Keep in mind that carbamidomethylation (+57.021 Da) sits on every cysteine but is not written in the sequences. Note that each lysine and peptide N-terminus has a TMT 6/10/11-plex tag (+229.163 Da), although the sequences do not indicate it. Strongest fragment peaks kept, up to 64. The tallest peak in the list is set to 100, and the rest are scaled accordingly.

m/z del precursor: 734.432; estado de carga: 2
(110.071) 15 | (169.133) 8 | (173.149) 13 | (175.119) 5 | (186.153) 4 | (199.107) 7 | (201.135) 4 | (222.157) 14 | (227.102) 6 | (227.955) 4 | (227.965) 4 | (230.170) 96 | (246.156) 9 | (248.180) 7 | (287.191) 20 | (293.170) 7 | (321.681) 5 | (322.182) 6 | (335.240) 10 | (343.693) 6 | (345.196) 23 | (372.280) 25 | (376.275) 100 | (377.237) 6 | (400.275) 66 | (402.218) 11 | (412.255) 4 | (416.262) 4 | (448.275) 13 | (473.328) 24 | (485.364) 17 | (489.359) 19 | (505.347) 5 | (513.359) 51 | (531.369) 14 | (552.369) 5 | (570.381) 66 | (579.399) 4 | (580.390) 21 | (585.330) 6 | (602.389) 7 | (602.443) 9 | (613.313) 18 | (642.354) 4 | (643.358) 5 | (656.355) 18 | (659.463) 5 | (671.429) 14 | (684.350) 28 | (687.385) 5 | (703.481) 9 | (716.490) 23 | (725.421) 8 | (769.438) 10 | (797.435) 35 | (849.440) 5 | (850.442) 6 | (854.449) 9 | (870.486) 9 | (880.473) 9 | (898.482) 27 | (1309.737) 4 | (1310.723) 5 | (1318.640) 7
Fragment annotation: y1+ = 376.28 | y2+ = 473.33 | y3+ = 570.38 | y4+ = 671.43 | b1+ = 345.20 | b2+ = 402.22 | b4+ = 613.31 | b5+ = 684.35 | b6+ = 797.44 | b7+ = 898.48 | y3-H2O+ = 552.37 | b7-H2O+ = 880.47 | a5+ = 656.36 | a6+ = 769.44 | a7+ = 870.49 | prec-H2O++ = 725.42 | whole tag = 230.17
Match: DGPNALTPPK [99%]
Elemental formula: C60[13C]8H112N14[15N]2O19
Explained intensity: 49%
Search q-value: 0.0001
Residues whose order the peaks leave open: P3-N4

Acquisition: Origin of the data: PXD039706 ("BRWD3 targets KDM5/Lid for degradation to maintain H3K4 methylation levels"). Taxonomy: Drosophila melanogaster. Sample details: material: embryos; time: 18-24 h after egg laying; extract: anti-HA immunoprecipitation; mixed conditions: BRWD3-HA IP and Oregon-R control IP, 3 replicates each. The protein sample was treated with trypsin for digestion. Measured on Orbitrap Fusion (HCD).